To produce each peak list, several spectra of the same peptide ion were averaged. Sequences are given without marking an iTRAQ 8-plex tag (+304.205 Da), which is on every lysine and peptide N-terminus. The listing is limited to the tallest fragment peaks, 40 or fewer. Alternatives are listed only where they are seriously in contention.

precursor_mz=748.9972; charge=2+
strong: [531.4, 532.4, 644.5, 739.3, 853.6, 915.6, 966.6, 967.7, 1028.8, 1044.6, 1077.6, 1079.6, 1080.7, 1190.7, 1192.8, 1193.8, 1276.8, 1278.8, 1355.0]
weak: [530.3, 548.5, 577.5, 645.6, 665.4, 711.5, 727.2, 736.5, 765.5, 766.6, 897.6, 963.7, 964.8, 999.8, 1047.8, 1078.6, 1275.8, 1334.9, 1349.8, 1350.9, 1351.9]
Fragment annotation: 665.4 (y3); 766.6 (y4); 853.6 (y5); 966.6 (y6); 1079.6 (y7); 531.4 (b2); 644.5 (b3); 915.6 (b6-18); 1028.8 (b7-18); 532.4 (b2 iso1); 645.6 (b3 iso1); 967.7 (y6 iso1); 1080.7 (y7 iso1)
Proposed peptide: ILLSTTIK, medium, 80%; alternatively LIISTTLK, very low, 20%

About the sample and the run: Species: Arabidopsis thaliana. Fragmentation mode: CID. Fragment masses are of low resolution, good to about 0.5 m/z.